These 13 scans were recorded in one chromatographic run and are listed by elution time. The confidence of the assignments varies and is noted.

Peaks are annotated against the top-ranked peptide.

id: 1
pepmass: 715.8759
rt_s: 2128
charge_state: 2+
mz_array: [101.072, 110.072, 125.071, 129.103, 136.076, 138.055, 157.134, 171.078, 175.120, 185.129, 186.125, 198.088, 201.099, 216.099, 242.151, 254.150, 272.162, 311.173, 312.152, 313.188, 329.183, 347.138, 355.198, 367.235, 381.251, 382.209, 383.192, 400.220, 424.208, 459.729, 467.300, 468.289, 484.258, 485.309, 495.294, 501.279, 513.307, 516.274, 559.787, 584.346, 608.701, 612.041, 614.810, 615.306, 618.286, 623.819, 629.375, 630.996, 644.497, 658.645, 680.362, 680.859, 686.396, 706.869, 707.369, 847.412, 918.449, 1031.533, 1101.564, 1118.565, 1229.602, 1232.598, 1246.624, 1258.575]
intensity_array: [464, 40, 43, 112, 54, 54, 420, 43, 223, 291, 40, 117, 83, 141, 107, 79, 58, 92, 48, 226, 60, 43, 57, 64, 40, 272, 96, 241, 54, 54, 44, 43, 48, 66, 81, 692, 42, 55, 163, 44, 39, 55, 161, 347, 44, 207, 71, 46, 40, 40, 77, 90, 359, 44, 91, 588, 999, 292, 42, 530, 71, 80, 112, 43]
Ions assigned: -
Rank 1: unidentified

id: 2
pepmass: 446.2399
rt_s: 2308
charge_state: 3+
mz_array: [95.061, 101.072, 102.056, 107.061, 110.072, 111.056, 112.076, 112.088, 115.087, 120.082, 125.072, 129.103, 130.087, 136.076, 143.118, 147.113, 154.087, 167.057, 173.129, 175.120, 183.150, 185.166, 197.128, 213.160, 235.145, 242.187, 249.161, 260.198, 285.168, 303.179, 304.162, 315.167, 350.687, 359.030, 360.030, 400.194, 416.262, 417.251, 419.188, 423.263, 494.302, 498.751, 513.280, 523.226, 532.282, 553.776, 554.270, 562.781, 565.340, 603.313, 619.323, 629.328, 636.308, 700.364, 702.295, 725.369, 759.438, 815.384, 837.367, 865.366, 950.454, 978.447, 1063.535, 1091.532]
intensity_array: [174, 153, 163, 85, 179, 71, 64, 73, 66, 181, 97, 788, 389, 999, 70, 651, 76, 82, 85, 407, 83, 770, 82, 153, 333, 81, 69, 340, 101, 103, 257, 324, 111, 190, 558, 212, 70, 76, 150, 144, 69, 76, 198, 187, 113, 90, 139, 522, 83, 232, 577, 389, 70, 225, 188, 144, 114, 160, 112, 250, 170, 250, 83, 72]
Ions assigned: 147.113 -> y1 +K | 260.198 -> y2 +L | 423.263 -> y3 +Y | 494.302 -> y4 +A | 565.340 -> y5 +A | 725.369 -> y6 +C[Carbamidomethyl] | 498.751 -> y8²⁺ +RN[Deamidated] | 562.781 -> y9²⁺ +Q | 619.323 -> y10²⁺ +L | 213.160 -> b2 +VL | 249.161 -> b4²⁺ +QR | 129.103 -> y1-H2O | 130.087 -> y1-NH3 | 242.187 -> y2-H2O | 554.270 -> y9-NH3²⁺ | 185.166 -> a2 | 400.194 -> int QRN[Deamidated] | 513.280 -> int LQRN[Deamidated] | 101.072 -> imm. Q | 112.088 -> imm. R-NH3 | 136.076 -> imm. Y
Rank 1: VLQRN[Deamidated]C[Carbamidomethyl]AAYLK, 0.45; or VIQRN[Deamidated]C[Carbamidomethyl]AAYLK, 0.45

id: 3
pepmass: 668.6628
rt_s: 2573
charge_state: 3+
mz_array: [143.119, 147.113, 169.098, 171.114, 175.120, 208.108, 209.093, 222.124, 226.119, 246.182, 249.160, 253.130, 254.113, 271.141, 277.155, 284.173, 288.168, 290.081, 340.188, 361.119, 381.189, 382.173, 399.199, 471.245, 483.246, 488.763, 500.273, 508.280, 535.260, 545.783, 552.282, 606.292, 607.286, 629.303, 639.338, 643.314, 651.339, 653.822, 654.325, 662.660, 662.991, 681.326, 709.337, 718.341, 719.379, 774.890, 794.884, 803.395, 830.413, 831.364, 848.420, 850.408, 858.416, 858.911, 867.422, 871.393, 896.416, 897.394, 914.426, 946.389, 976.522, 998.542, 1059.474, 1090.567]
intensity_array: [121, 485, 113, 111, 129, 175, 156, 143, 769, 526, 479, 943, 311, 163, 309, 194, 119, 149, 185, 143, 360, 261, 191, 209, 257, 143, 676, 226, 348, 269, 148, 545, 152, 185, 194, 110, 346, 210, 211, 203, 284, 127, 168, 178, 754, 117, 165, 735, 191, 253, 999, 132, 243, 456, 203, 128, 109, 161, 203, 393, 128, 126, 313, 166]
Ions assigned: 147.113 -> y1 +K | 246.182 -> y2 +V | 535.260 -> y4 +C[Carbamidomethyl]E | 606.292 -> y5 +A | 719.379 -> y6 +L | 848.420 -> y7 +E | 976.522 -> y8 +K | 488.763 -> y8²⁺ | 1090.567 -> y9 +N | 545.783 -> y9²⁺ | 653.822 -> y11²⁺ +TD | 718.341 -> y12²⁺ +E | 774.890 -> y13²⁺ +L | 803.395 -> y14²⁺ +G | 867.422 -> y15²⁺ +Q | 271.141 -> b2 +[Formyl]-NK | 399.199 -> b3 +Q | 914.426 -> b8 | 643.314 -> b11²⁺ +NKE | 830.413 -> y7-H2O | 709.337 -> y12-H2O²⁺ | 794.884 -> y14-NH3²⁺ | 858.416 -> y15-H2O²⁺ | 858.911 -> y15-NH3²⁺ | 253.130 -> b2-H2O | 254.113 -> b2-NH3 | 381.189 -> b3-H2O | 382.173 -> b3-NH3 | 552.282 -> b5-NH3 | 681.326 -> b6-NH3 | 896.416 -> b8-H2O | 897.394 -> b8-NH3 | 871.393 -> b15-NH3²⁺ | 662.660 -> precursor-H2O³⁺ | 662.991 -> precursor-NH3³⁺ | 143.119 -> int GL-CO | 171.114 -> int GL | 290.081 -> int C[Carbamidomethyl]E | 361.119 -> int AC[Carbamidomethyl]E | 654.325 -> y11²⁺+i
Rank 1: [Formyl]-NKQGLETDNKELAC[Carbamidomethyl]EVK, 0.90

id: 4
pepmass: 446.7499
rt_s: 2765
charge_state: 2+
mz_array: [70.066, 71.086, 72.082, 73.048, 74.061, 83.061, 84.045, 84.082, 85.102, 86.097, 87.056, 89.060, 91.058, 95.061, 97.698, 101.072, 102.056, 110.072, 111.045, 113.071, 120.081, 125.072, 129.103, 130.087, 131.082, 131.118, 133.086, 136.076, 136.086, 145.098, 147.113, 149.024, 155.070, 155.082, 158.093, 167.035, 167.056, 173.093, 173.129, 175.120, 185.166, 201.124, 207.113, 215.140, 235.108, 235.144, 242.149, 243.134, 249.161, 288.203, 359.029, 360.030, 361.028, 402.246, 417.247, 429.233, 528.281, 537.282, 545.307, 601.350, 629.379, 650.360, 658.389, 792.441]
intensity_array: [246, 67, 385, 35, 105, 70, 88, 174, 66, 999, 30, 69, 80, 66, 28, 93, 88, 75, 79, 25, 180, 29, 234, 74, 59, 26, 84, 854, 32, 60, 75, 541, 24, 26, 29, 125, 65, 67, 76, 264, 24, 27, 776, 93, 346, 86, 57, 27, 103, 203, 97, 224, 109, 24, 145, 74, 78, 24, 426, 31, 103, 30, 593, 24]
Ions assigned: 175.120 -> y1 +R | 288.203 -> y2 +L | 417.247 -> y3 +Q[Deamidated] | 545.307 -> y4 +Q | 658.389 -> y5 +L | 235.108 -> b2 +AY | 158.093 -> y1-NH3 | 528.281 -> y4-NH3 | 207.113 -> a2 | 215.140 -> int Q[Deamidated]L-CO | 242.149 -> int LQ | 243.134 -> int Q[Deamidated]L | 84.045 -> imm. Q-NH3 | 86.097 -> imm. L/I | 101.072 -> imm. Q | 136.076 -> imm. Y
Rank 1: AYLQQ[Deamidated]LR, 0.70; or SFIQELR, 0.30

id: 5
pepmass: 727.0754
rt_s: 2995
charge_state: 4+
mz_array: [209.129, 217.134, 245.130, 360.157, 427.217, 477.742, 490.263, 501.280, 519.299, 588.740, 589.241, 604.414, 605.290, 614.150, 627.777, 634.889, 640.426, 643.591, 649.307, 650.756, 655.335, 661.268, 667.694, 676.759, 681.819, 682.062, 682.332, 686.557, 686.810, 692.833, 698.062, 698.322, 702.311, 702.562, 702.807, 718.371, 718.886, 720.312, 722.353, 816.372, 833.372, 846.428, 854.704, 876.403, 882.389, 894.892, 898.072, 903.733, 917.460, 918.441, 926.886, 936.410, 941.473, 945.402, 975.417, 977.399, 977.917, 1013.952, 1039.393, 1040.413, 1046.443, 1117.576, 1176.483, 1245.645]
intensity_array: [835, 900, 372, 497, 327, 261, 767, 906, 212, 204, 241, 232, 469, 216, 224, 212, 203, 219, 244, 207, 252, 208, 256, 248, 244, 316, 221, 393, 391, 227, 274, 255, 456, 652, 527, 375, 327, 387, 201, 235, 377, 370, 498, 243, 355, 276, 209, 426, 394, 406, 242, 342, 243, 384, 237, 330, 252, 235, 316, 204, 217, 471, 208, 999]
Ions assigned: 490.263 -> y5 | 605.290 -> y6 +D | 720.312 -> y7 +D | 1039.393 -> y10 +GM[Oxidation]D | 588.740 -> y11²⁺ +H | 589.241 -> y17³⁺ | 926.886 -> y18²⁺ +S | 977.399 -> y19²⁺ +T | 816.372 -> y24³⁺ | 854.704 -> y25³⁺ +D | 903.733 -> y26³⁺ +F | 702.311 -> y7-H2O | 945.402 -> y19-CH4SO²⁺ | 360.157 -> int PFD
Rank 1: VPFDAATLHTSTAM[Oxidation]AAQHGM[Oxidation]DDDGTGQK, 0.35; or other, 0.65

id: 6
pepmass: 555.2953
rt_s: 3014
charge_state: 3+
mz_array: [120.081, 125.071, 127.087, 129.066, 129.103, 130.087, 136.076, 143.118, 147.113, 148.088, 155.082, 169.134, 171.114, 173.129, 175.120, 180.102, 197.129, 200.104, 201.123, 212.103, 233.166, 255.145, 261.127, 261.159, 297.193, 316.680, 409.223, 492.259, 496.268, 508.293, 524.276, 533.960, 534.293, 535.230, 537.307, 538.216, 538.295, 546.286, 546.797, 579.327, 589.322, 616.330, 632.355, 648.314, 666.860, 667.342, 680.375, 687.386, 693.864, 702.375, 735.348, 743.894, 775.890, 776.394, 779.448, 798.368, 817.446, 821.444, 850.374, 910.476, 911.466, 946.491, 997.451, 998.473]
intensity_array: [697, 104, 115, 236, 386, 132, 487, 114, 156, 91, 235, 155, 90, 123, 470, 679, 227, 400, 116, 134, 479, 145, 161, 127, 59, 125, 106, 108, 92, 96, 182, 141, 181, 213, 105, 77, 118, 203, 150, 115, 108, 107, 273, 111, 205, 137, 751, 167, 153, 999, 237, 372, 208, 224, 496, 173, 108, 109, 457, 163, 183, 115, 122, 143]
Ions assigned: 175.120 -> y1 +R | 632.355 -> y5 | 316.680 -> y5²⁺ | 616.330 -> y10²⁺ | 666.860 -> y11²⁺ +T | 702.375 -> y12²⁺ +A | 775.890 -> y13²⁺ +M[Oxidation] | 261.127 -> b2 +LM[Oxidation] | 409.223 -> b7²⁺ | 693.864 -> y12-NH3²⁺ | 743.894 -> y13-CH4SO²⁺ | 197.129 -> b2-CH4SO | 533.960 -> precursor-CH4SO³⁺ | 120.081 -> imm. F | 534.293 -> precursor-CH4SO³⁺+i | 776.394 -> y13²⁺+i
Rank 1: LM[Oxidation]ATLRN[Deamidated]TNPNFVR, 0.50; or LM[Oxidation]ATLRNTN[Deamidated]PNFVR, 0.45

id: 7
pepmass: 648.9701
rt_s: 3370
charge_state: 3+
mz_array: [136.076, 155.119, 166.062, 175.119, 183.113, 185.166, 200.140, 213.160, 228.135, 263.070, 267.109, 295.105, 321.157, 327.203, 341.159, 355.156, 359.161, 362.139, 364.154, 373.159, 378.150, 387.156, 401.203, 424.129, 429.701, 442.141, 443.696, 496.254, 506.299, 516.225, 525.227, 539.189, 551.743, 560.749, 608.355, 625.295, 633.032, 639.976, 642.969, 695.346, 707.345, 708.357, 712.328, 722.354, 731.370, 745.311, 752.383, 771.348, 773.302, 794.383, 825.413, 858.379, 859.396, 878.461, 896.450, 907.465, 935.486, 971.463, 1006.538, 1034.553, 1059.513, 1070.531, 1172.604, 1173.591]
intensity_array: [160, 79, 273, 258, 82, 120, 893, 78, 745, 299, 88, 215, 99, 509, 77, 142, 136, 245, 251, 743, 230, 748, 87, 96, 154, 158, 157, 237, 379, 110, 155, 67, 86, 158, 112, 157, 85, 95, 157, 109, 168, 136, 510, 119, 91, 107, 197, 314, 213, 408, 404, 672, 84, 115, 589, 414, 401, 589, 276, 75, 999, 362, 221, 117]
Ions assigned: 175.119 -> y1 +R | 496.254 -> y4 +SAY | 625.295 -> y5 +E | 712.328 -> y6 +S | 825.413 -> y7 +I | 896.450 -> y8 +A | 1059.513 -> y9 +Y | 1172.604 -> y10 +I | 752.383 -> y13²⁺ +PPH | 166.062 -> b1 +[Formyl]-H | 295.105 -> b2 +E | 442.141 -> b3 +M[Oxidation] | 539.189 -> b4 +P | 773.302 -> b6 +PH | 387.156 -> b6²⁺ | 443.696 -> b7²⁺ +I | 525.227 -> b8²⁺ +Y | 560.749 -> b9²⁺ +A | 321.157 -> y2-NH3 | 695.346 -> y12-NH3²⁺ | 424.129 -> b3-H2O | 378.150 -> b6-H2O²⁺ | 516.225 -> b8-H2O²⁺ | 551.743 -> b9-H2O²⁺ | 267.109 -> a2 | 745.311 -> a6 | 642.969 -> precursor-H2O³⁺ | 401.203 -> int AISE | 136.076 -> imm. Y
Rank 1: [Formyl]-HEM[Oxidation]PPHIYAISESAYR, 0.80; or other, 0.20

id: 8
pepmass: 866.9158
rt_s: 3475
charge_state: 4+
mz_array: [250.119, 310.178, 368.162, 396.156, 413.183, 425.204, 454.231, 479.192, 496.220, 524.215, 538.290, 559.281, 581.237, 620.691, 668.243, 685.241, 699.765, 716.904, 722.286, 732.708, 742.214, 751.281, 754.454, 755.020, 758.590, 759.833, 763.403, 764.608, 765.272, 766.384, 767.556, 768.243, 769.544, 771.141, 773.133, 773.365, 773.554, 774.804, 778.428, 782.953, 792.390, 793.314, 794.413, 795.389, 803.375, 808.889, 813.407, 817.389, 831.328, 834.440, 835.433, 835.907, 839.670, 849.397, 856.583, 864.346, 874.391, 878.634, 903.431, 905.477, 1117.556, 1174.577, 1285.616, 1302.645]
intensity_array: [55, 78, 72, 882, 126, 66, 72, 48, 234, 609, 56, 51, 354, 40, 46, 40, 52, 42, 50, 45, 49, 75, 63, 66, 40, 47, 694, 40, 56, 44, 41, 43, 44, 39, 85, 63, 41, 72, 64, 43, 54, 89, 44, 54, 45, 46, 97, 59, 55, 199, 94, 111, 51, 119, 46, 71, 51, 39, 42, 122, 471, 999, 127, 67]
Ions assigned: 310.178 -> y2 +YK | 425.204 -> y3 +D | 538.290 -> y4 +L | 763.403 -> y7 +PGA | 834.440 -> y8 +A | 905.477 -> y9 +A | 1117.556 -> y11 +PD | 559.281 -> y11²⁺ | 1174.577 -> y12 +G | 1302.645 -> y13 +Q | 1285.616 -> y13-NH3 | 773.365 -> y15-NH3²⁺ | 808.889 -> y16-NH3²⁺ | 454.231 -> int PGALD
Rank 1: RELPPDQAEYC[Carbamidomethyl]IARMAPYQGPDAAPGALDYK via the M+1 peak, 0.70; or RELPPDQ[Deamidated]AEYC[Carbamidomethyl]IARMAPYQGPDAAPGALDYK, 0.15; or other, 0.15

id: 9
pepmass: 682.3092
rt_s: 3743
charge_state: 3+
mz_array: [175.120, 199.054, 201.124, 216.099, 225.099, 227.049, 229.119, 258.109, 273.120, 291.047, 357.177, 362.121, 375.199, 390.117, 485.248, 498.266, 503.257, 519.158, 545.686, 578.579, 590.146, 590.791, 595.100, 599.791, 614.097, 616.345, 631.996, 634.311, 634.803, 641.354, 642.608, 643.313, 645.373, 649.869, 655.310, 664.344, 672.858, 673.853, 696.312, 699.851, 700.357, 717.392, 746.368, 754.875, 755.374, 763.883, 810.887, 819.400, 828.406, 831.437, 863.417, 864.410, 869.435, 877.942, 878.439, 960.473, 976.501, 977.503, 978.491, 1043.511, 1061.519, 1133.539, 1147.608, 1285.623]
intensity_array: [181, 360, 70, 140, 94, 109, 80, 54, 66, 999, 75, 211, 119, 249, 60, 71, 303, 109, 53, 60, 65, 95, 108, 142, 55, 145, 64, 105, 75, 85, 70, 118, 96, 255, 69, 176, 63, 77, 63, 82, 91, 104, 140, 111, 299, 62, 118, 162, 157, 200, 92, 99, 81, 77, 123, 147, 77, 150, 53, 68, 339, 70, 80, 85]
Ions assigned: 175.120 -> y1 +R | 375.199 -> y3 +AE | 503.257 -> y4 +Q | 616.345 -> y5 +L | 717.392 -> y6 +T | 831.437 -> y7 +N | 960.473 -> y8 +E | 1061.519 -> y9 +T | 599.791 -> y10²⁺ +H | 1285.623 -> y11 +S | 643.313 -> y11²⁺ | 699.851 -> y12²⁺ +L | 763.883 -> y13²⁺ +Q | 828.406 -> y14²⁺ +E | 877.942 -> y15²⁺ +V | 291.047 -> b2 +C[Pyro-carbamidomethyl]M[Oxidation] | 390.117 -> b3 +V | 519.158 -> b4 +E | 485.248 -> y4-H2O | 700.357 -> y6-NH3 | 1043.511 -> y9-H2O | 590.791 -> y10-H2O²⁺ | 634.311 -> y11-H2O²⁺ | 634.803 -> y11-NH3²⁺ | 754.875 -> y13-H2O²⁺ | 755.374 -> y13-NH3²⁺ | 819.400 -> y14-H2O²⁺ | 869.435 -> y15-NH3²⁺ | 227.049 -> b2-CH4SO | 362.121 -> a3 | 201.124 -> int LS | 216.099 -> int NT | 225.099 -> int SH | 229.119 -> int VE | 258.109 -> int EQ | 357.177 -> int VEQ | 878.439 -> y15²⁺+i
Rank 1: C[Pyro-carbamidomethyl]M[Oxidation]VEQLSHTENTLQAER, 0.90

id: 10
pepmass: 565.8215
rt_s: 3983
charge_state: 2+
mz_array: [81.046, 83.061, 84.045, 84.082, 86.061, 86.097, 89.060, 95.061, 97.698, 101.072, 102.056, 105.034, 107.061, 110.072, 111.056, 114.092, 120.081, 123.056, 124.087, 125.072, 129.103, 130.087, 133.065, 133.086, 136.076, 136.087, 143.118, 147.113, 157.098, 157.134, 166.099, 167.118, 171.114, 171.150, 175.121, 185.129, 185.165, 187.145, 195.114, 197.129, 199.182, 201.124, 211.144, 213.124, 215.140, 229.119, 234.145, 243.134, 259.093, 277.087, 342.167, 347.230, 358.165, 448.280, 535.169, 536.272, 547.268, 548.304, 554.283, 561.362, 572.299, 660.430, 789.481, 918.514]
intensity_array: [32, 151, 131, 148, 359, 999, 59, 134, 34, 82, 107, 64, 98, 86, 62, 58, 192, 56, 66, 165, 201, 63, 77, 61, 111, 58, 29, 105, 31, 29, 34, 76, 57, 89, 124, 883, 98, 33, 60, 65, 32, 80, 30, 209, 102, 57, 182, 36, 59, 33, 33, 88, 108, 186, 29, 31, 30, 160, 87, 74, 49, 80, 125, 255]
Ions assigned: 147.113 -> y1 +K | 234.145 -> y2 +S | 347.230 -> y3 +I | 448.280 -> y4 +T | 561.362 -> y5 +I | 660.430 -> y6 +V | 789.481 -> y7 +E | 918.514 -> y8 +E | 213.124 -> b2 +[Acetyl]-AV | 342.167 -> b3 +E | 129.103 -> y1-H2O | 130.087 -> y1-NH3 | 195.114 -> b2-H2O | 86.061 -> a1 | 185.129 -> a2 | 187.145 -> int IT-CO | 197.129 -> int IT-H2O | 201.124 -> int IS | 215.140 -> int IT | 229.119 -> int VE | 259.093 -> int EE | 84.045 -> imm. E-H2O | 84.082 -> imm. K-NH3 | 86.097 -> imm. L/I | 102.056 -> imm. E
Rank 1: [Acetyl]-AVEEVITISK, 0.80; or other, 0.20

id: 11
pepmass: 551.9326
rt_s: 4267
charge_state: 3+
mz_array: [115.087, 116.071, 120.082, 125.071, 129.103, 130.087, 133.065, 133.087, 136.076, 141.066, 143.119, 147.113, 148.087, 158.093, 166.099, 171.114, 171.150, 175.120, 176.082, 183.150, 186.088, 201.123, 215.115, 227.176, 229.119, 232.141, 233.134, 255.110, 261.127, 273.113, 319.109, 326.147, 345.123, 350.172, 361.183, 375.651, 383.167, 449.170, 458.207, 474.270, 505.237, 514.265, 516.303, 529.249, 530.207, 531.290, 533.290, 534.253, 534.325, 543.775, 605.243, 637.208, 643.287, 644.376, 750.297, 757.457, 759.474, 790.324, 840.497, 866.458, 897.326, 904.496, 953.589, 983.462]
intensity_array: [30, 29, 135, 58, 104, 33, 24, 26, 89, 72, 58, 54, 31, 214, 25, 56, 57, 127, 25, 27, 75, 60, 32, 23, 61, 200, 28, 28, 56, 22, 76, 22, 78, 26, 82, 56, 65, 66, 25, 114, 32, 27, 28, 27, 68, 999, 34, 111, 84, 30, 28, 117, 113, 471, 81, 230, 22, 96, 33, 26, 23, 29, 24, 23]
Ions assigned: 175.120 -> y1 +R | 232.141 -> y2 +G | 361.183 -> y3 +E | 474.270 -> y4 +L | 531.290 -> y5 +G | 644.376 -> y6 +L | 757.457 -> y7 +I | 904.496 -> y8 +M[Oxidation] | 186.088 -> b2 +NA | 637.208 -> b5 +C[Carbamidomethyl]QM[Dioxidation] | 750.297 -> b6 +L | 897.326 -> b7 +M[Oxidation] | 215.115 -> y2-NH3 | 514.265 -> y5-NH3 | 840.497 -> y8-CH4SO | 158.093 -> a2 | 143.119 -> int LG-CO | 171.114 -> int LG | 227.176 -> int IL | 233.134 -> int LM[Oxidation]-CO | 261.127 -> int LM[Oxidation]
Rank 1: NAC[Carbamidomethyl]QM[Dioxidation]LM[Oxidation]ILGLEGR, 0.90

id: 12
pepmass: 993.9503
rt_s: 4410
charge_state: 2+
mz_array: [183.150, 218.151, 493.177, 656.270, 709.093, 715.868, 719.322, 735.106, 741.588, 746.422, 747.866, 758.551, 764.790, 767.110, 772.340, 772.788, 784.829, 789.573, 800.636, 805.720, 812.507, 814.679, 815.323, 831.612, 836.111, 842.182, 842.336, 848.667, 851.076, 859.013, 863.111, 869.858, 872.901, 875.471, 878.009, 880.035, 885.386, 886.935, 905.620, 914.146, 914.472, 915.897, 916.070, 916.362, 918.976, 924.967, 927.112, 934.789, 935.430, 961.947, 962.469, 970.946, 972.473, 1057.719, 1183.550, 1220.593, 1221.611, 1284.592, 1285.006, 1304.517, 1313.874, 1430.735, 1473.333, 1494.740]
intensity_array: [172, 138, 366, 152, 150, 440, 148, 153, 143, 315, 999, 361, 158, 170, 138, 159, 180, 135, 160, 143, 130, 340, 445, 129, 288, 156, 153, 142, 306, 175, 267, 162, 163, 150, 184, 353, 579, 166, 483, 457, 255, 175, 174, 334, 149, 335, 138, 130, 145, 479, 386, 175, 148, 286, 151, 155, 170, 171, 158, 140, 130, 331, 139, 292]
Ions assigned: -
Rank 1: unassigned

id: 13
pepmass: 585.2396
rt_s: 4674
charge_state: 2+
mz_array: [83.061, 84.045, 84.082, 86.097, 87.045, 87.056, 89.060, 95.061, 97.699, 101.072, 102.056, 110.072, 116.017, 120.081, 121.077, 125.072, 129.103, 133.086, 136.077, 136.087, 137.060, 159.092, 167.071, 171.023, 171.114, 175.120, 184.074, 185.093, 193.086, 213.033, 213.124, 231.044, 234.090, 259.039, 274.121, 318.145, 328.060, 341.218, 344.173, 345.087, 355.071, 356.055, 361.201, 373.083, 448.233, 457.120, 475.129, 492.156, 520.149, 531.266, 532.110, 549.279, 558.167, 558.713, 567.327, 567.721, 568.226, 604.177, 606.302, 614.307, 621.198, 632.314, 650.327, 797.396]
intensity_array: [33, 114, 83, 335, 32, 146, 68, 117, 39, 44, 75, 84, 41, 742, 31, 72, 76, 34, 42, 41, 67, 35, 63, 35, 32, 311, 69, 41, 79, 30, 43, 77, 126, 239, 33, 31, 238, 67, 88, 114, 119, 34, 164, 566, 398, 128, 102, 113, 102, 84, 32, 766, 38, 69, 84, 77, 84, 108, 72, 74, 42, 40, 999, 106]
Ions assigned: 175.120 -> y1 +R | 361.201 -> y2 +W | 448.233 -> y3 +S | 549.279 -> y4 +T | 650.327 -> y5 +T | 797.396 -> y6 +F | 259.039 -> b2 +C[Pyro-carbamidomethyl]D | 373.083 -> b3 +N | 520.149 -> b4 +F | 621.198 -> b5 +T | 344.173 -> y2-NH3 | 531.266 -> y4-H2O | 632.314 -> y5-H2O | 355.071 -> b3-H2O | 356.055 -> b3-NH3 | 604.177 -> b5-NH3 | 116.017 -> a1 | 231.044 -> a2 | 345.087 -> a3 | 492.156 -> a4 | 274.121 -> int SW | 87.056 -> imm. N | 120.081 -> imm. F | 159.092 -> imm. W
Rank 1: C[Pyro-carbamidomethyl]DNFTTSWR, 0.75; or other, 0.25

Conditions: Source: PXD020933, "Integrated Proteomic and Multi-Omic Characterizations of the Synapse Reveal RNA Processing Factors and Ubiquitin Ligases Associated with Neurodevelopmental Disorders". The study covers Homo sapiens and Mus musculus. The study maps the composition of the excitatory synapse by proteomics of postsynaptic density (PSD) preparations from human iPSC-derived induced neurons and third-trimester fetal human cortex. It also maps the interactors of the neurodevelopmental disorder proteins CUL3 and DDX3X by immunoprecipitation from adult mouse cortex, with IgG as control. Sample conditions: material: cortex; genotype: wild type; treatment: immunoprecipitation with anti-CUL3; time: adult; extract: immunoprecipitate. The digestion used trypsin. For these measurements the instrument was Q Exactive and fragmentation was done by HCD.